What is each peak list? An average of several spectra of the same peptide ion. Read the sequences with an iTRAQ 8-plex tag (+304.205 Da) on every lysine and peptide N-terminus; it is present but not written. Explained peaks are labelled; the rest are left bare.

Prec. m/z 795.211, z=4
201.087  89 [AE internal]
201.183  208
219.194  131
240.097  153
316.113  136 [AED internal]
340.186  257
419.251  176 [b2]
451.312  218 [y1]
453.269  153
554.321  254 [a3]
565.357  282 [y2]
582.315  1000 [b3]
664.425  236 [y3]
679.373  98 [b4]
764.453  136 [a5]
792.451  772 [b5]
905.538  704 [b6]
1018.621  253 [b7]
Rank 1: GGYPILIIAEDIEQEALATLVVNK
Match confidence: fairly high, 90%
Modifications: only the fixed ones | Formula: C131[13C]14H241N33[15N]2O43 | Calculated monoisotopic mass: 3176.8158 Da | Matched intensity: 83% | Stretches of unproven order: G1-G2, I8-V21

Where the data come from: This one is from Arabidopsis thaliana. The fragments were produced by HCD.